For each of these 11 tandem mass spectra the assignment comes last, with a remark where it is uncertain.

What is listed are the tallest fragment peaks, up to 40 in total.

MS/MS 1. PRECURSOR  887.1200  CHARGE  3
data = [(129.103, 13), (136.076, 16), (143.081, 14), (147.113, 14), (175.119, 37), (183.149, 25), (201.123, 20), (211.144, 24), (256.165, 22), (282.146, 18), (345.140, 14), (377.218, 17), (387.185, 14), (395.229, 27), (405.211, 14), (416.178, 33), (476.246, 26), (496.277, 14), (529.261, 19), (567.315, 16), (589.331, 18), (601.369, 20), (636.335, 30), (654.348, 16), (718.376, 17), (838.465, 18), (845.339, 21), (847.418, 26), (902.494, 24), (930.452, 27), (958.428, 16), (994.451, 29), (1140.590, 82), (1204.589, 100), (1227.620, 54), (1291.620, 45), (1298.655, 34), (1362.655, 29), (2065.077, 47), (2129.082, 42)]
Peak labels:
175.119  y1 +R
405.211  y3 +TE
476.246  y4 +A
589.331  y5 +I
718.376  y6 +E
847.418  y7 +E
994.451  y8 +M[+15.9949]
1204.589  y10 +PI
1291.620  y11 +S
1362.655  y12 +A
2129.082  y20
143.081  b2 +AA
256.165  b3 +I
529.261  b6 +SDA
930.452  y8-CH4SO
1140.590  y10-CH4SO
1227.620  y11-CH4SO
1298.655  y12-CH4SO
2065.077  y20-CH4SO
183.149  internal PI-CO
201.123  internal IS
211.144  internal PI
282.146  internal PPS
387.185  internal AISD
395.229  internal PPSI
496.277  internal PPSIT
567.315  internal PPSITA
Peptide: AAISDAPPSITASLASPIM[+15.9949]EEIATER picked at isotope +2
How sure: 99%
Close rivals: none close
Observed mass: 2658.338 Da (M+2 peak)

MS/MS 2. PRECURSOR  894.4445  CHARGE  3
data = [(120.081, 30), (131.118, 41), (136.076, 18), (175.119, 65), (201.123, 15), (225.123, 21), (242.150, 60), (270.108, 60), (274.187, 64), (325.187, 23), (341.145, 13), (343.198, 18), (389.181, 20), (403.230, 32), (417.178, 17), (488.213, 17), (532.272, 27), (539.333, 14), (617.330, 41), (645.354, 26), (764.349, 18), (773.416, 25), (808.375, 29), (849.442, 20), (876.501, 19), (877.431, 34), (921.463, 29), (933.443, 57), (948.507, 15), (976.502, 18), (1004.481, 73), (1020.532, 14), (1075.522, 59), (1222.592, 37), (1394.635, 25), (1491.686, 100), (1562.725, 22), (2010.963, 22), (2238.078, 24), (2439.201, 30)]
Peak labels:
175.119  y1 +R
274.187  y2 +V
403.230  y3 +E
532.272  y4 +E
645.354  y5 +L
773.416  y6 +Q
933.443  y7 +C[+57.0215]
1004.481  y8 +A
1075.522  y9 +A
1222.592  y10 +F
1394.635  y12 +GD
1491.686  y13 +P
1562.725  y14 +A
242.150  b2 +LQ
343.198  b3 +T
808.375  b7
921.463  b8 +L
1020.532  b9 +V
225.123  b2-NH3
325.187  b3-H2O
201.123  internal TV
270.108  internal PGD
341.145  internal APGD
417.178  internal PGDF
488.213  internal PGDFA
120.081  immonium F
Peptide: LQTVLDNLVVAPGDFAAC[+57.0215]QLEEVR + an aluminium ion in place of three protons (+23.958 Da) (site open)
How sure: 90%
Close rivals: none close
Observed mass: 2680.312 Da

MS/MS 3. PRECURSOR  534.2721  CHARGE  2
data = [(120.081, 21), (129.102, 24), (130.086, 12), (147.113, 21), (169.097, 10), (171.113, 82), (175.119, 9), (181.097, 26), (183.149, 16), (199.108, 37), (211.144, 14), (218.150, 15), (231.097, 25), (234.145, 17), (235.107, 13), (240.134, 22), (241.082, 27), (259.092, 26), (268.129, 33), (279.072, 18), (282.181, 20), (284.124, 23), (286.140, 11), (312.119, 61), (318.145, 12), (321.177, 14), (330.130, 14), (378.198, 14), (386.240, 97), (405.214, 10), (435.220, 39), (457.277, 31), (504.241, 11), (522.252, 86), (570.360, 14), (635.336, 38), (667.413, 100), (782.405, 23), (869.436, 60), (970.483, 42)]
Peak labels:
147.113  y1 +K
234.145  y2 +S
321.177  y3 +S
378.198  y4 +G
435.220  y5 +G
522.252  y6 +S
635.336  y7 +I
782.405  y8 +F
869.436  y9 +S
970.483  y10 +T
199.108  b2 +PT
286.140  b3 +S
129.102  y1-H2O
130.086  y1-NH3
504.241  y6-H2O
181.097  b2-H2O
268.129  b3-H2O
171.113  a2
235.107  internal SF
405.214  internal FISG
120.081  immonium F
Peptide: PTSFISGGSSK
How sure: 99%
Close rivals: none close
Observed mass: 1066.530 Da

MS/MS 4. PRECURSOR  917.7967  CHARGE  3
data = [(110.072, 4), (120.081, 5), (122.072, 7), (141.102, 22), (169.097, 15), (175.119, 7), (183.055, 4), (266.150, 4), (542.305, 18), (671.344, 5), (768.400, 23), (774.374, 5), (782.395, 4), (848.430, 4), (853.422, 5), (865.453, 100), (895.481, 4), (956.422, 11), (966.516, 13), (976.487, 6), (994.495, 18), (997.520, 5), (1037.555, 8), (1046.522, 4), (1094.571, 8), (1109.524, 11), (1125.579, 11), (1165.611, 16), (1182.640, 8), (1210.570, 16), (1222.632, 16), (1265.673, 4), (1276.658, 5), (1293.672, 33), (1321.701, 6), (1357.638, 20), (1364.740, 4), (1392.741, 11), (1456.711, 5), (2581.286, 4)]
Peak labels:
175.119  y1 +R
542.305  y6
671.344  y7 +E
768.400  y8 +P
865.453  y9 +P
994.495  y10 +E
1109.524  y11 +D
1210.570  y12 +T
1357.638  y13 +F
1456.711  y14 +V
2581.286  y24
169.097  b2 +AP
266.150  b3 +P
966.516  b9
1037.555  b10 +A
1165.611  b11 +Q
1293.672  b12 +Q
1392.741  b13 +V
848.430  y9-NH3
976.487  y10-H2O
141.102  a2
1265.673  a12
1364.740  a13
110.072  immonium H
120.081  immonium F
Peptide: APPVVHDHIAQQVFTDEPPEGPGGVR picked at isotope +2
How sure: 99%
Close rivals: none close
Observed mass: 2750.368 Da (M+2 peak)

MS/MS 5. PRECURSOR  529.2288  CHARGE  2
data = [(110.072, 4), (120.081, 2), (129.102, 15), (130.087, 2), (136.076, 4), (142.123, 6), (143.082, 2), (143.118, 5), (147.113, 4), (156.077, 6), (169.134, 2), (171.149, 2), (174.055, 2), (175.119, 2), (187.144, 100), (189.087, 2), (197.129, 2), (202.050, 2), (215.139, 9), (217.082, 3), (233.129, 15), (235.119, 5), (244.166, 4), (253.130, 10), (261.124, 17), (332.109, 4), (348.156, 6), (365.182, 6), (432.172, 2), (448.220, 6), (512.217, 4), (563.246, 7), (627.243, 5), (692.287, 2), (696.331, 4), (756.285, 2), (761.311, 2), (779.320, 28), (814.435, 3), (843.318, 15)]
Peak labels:
147.113  y1 +K
365.182  y2 +W[+31.9898]
512.217  y3 +M[+15.9949]
627.243  y4 +D
756.285  y5 +E
843.318  y6 +S
215.139  b2 +TI
129.102  y1-H2O
130.087  y1-NH3
348.156  y2-NH3
448.220  y3-CH4SO
563.246  y4-CH4SO
692.287  y5-CH4SO
779.320  y6-CH4SO
197.129  b2-H2O
187.144  a2
189.087  internal SE-CO
217.082  internal SE
332.109  internal SED
Peptide: TISEDM[+15.9949]W[+31.9898]K
How sure: 90%
Close rivals: none close
Observed mass: 1056.443 Da

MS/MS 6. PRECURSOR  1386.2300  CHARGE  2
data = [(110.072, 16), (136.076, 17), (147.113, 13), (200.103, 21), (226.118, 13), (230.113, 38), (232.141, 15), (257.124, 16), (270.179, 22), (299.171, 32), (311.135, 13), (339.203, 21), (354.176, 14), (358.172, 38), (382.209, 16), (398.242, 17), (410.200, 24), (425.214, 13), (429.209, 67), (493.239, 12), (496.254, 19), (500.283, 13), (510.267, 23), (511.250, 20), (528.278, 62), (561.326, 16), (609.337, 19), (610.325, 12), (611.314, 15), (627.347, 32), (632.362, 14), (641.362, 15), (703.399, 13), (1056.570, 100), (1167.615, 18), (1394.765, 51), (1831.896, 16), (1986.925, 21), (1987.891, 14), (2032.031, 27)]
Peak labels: no ion series assigned
Peptide: no reliable match
Observed mass: 2770.445 Da

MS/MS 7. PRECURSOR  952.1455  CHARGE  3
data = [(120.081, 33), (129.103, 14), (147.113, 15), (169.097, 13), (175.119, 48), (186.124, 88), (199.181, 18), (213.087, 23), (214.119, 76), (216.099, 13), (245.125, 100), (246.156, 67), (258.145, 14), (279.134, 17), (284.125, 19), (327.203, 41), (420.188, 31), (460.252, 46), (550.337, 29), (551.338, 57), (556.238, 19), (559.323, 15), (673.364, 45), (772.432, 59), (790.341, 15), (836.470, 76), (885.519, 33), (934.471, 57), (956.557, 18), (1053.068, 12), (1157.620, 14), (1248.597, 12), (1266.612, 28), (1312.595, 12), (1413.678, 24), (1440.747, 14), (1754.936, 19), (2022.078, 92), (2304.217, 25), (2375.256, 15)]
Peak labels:
175.119  y1 +R
246.156  y2 +A
1754.936  y17
2022.078  y20 +PAV
216.099  b3 +AGS
2304.217  y23-CH4SO
2375.256  y24-CH4SO
120.081  immonium F
Peptide: AGSGAAAAQM[+15.9949]PAVSSLPSPGIFGPRPTDAR picked at isotope +1
How sure: 35%
Close rivals: AGSGAAAAQ[+0.9840]M[+15.9949]PAVSSLPSPGIFGPRPTDAR (15%)
Deamidation and a 13C precursor both add about 1 Da.
Observed mass: 2853.415 Da (M+1 peak)

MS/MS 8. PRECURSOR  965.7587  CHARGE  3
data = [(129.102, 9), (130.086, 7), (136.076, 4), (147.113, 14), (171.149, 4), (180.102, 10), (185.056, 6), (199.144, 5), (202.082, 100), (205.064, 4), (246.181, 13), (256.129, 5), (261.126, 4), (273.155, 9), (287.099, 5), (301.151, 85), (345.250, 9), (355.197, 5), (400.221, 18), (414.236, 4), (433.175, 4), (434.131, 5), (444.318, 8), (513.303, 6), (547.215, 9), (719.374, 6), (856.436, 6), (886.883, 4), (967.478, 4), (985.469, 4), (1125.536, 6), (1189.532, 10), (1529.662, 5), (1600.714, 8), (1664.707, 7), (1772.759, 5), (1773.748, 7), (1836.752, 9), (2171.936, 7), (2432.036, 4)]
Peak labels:
147.113  y1 +K
246.181  y2 +V
345.250  y3 +V
444.318  y4 +V
719.374  y6 +C[+57.0215]D
856.436  y7 +H
985.469  y8 +E
1664.707  y15
1836.752  y17 +GD
202.082  b2 +SN
301.151  b3 +V
400.221  b4 +V
513.303  b5 +L
129.102  y1-H2O
130.086  y1-NH3
185.056  b2-NH3
273.155  a3
171.149  internal VV-CO
199.144  internal VV
205.064  internal M[+15.9949]G
261.126  internal LM[+15.9949]
287.099  internal GDN
433.175  internal LM[+15.9949]GD
434.131  internal M[+15.9949]GDN
Peptide: SNVVLM[+15.9949]GDNIGDAGM[+31.9898]AEGMEHC[+57.0215]DVVVK
How sure: 40%
Close rivals: SNVVLM[+15.9949]GDNIGDAGMAEGM[+31.9898]EHC[+57.0215]DVVVK (30%); SNVVLMGDNIGDAGM[+31.9898]AEGM[+15.9949]EHC[+57.0215]DVVVK (15%)
Positional isomers that this scan does not fully resolve.
Observed mass: 2894.254 Da

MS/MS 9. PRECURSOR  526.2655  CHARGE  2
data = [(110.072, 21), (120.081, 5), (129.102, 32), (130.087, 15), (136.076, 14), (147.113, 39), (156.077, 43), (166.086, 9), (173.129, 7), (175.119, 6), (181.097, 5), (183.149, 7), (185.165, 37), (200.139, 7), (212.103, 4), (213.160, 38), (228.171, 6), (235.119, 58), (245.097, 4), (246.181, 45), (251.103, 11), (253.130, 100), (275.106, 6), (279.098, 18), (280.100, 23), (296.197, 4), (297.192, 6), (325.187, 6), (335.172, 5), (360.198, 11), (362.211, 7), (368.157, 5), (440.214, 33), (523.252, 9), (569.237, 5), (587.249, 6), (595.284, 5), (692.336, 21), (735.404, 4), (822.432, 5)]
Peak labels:
156.077  y1 +H
253.130  y2 +P
368.157  y3 +D
595.284  y6 +GGI
692.336  y7 +P
213.160  b2 +LV
360.198  b3 +M[+15.9949]
235.119  y2-H2O
296.197  b3-CH4SO
735.404  b8-CH4SO
185.165  a2
212.103  internal PGG
245.097  internal M[+15.9949]P
325.187  internal PGGI
440.214  internal PGGID
110.072  immonium H
Peptide: LVM[+15.9949]PGGIDPH
How sure: 99%
Close rivals: none close
Observed mass: 1050.516 Da

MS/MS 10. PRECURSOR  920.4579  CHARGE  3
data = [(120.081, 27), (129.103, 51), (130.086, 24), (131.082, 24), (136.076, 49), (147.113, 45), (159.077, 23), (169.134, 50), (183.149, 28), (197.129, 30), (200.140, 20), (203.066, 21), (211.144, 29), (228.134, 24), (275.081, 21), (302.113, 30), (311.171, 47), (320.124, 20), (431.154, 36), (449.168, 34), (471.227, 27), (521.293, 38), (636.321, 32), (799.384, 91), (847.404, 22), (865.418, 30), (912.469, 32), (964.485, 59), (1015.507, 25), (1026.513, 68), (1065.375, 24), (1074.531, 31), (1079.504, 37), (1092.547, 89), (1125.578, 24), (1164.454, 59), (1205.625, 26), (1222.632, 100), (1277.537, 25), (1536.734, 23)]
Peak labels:
147.113  y1 +K
521.293  y5
636.321  y6 +D
799.384  y7 +Y
912.469  y8 +I
1026.513  y9 +N
1125.578  y10 +V
1222.632  y11 +P
159.077  b2 +SA
865.418  b9
964.485  b10 +V
1092.547  b11 +Q
1205.625  b12 +I
1536.734  b15 +SDE
129.103  y1-H2O
130.086  y1-NH3
847.404  b9-H2O
1074.531  b11-H2O
131.082  a2
169.134  internal PV-CO
197.129  internal PV
200.140  internal VQ-CO
203.066  internal SD
228.134  internal VQ
311.171  internal PVN
136.076  immonium Y
Peptide: SANGTPHSIVQISDEPVNIYDSSSLK picked at isotope +1
How sure: 99%
Close rivals: none close
Species: Spodoptera frugiperda
Observed mass: 2758.352 Da (M+1 peak)

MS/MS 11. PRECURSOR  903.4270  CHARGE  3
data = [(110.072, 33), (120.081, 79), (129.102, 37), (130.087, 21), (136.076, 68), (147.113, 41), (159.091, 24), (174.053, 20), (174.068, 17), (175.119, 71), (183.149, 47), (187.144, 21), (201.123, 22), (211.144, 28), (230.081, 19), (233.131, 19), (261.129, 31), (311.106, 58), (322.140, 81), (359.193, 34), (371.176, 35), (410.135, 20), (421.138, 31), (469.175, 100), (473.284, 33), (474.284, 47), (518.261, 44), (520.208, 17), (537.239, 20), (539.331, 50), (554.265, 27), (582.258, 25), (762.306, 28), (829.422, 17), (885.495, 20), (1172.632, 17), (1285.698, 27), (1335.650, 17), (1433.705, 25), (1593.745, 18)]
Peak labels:
147.113  y1 +K
518.261  y5
359.193  b3 +KET
129.102  y1-H2O
130.087  y1-NH3
Peptide: KETIITEQEQGSSEDAKSNNAQGDK picked at isotope +1
How sure: 20%
Close rivals: HGTNIPGFWPGDFDEFGLVSYHGR picked at isotope +3 (10%)
Different peptides fit this precursor.
Observed mass: 2707.259 Da (M+1 peak)

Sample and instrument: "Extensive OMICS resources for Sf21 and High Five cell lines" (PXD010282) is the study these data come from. Species in the dataset: Spodoptera frugiperda and Trichoplusia ni. Protein digestion was performed with trypsin. Fragments with a clear isotope pattern were recalculated as singly charged ions.